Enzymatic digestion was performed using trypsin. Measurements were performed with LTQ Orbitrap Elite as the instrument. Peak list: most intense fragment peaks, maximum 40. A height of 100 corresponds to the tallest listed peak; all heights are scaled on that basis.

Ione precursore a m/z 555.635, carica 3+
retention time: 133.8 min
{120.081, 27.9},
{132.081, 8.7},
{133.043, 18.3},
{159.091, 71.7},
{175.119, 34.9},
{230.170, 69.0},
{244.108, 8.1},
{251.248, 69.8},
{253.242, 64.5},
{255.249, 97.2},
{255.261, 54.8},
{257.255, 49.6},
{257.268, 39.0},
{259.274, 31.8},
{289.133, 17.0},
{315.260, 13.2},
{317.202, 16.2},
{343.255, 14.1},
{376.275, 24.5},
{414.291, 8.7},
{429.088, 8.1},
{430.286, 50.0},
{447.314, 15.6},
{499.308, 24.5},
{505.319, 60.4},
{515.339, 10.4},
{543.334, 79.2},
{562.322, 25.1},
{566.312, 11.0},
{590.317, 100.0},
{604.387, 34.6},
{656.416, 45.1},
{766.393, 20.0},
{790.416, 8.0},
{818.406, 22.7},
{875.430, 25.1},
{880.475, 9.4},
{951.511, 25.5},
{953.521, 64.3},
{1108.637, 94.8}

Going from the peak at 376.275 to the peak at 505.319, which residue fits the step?
Gap of 129.044 observed, consistent with residue mass 129.043 for glutamate (E).

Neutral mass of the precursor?
Using (m/z − 1.00728) × 3, the mass is 1663.883 Da.

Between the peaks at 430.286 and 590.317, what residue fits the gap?
gap=160.031; residue=cysteine (C) with carbamidomethylation; residue mass=160.031

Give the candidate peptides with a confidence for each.
[TMT6plex]-SLC[Carbamidomethyl]PMGWVEK[TMT6plex] - 0.99

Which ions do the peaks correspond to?
imm. C(cam) (133.043), imm. W (159.091), tag ion (230.170), b1 (317.202), y1 (376.275), b2 (430.286), y2 (505.319), a3 (562.322), b3 (590.317), y3 (604.387), a5 (790.416), b5 (818.406), b6 (875.430)

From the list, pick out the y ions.
y1, y2 and y3.

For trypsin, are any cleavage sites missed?
The peptide contains none.

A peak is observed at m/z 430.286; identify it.
m/z 430.286 is assigned as b2, that is, the first 2 residues (SL), charge 1+.

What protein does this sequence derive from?
Cytochrome c oxidase subunit (A0A3Q2DLF7), residues 63 to 72.